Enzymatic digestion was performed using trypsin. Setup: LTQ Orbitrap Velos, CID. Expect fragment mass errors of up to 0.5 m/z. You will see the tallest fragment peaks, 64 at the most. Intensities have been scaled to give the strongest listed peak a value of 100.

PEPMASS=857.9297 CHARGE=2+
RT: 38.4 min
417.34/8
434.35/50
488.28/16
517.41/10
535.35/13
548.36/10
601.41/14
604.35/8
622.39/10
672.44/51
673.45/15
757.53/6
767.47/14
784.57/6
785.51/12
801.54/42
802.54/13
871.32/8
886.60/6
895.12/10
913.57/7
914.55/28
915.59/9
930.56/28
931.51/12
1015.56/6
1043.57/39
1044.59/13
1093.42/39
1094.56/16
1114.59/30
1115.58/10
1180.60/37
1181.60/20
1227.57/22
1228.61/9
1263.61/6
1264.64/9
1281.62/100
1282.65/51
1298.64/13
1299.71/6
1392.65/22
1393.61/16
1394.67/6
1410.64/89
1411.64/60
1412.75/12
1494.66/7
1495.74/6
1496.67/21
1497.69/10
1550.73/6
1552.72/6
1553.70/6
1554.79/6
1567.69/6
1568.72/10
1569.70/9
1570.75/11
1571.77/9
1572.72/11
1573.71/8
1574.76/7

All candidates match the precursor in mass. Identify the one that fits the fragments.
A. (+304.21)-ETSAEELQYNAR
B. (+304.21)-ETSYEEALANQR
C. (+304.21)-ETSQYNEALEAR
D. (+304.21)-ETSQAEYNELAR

Answer: B
The b and y ions that match come to 6 for A, 19 for B, 10 for C and 8 for D.

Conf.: very high
Fragment assignments:
| m/z | ion |
|---|---|
| 1281.62 | y11 |
| 1282.65 | y11+i |
| 672.44 | y6 |
| 434.35 | b1 |
| 801.54 | y7 |
| 1093.42 | y9 |
| 1043.57 | b6 |
| 1180.60 | y10 |
| 1114.59 | b7 |
| 914.55 | b5 |
| 930.56 | y8 |
| 1227.57 | b8 |
| 1181.60 | y10+i |
| 1094.56 | y9+i |
| 488.28 | y4 |
| 673.45 | y6+i |
| 601.41 | y5 |
| 767.47 | b4-18 |
| 1044.59 | b6+i |
| 1298.64 | b9 |
| 535.35 | b2 |
| 802.54 | y7+i |
| 931.51 | y8+i |
| 785.51 | b4 |
| 1115.58 | b7+i |
| 517.41 | b2-18 |
| 622.39 | b3 |
| 1228.61 | b8+i |
| 915.59 | b5+i |
| 1264.64 | y11-17 |
| 604.35 | b3-18 |
| 417.34 | y3 |
| 913.57 | y8-17 |
| 1299.71 | b9+i |
| 886.60 | a5 |
| 757.53 | a4 |
| 1263.61 | y11-18 |
| 784.57 | y7-17 |
| 1015.56 | a6 |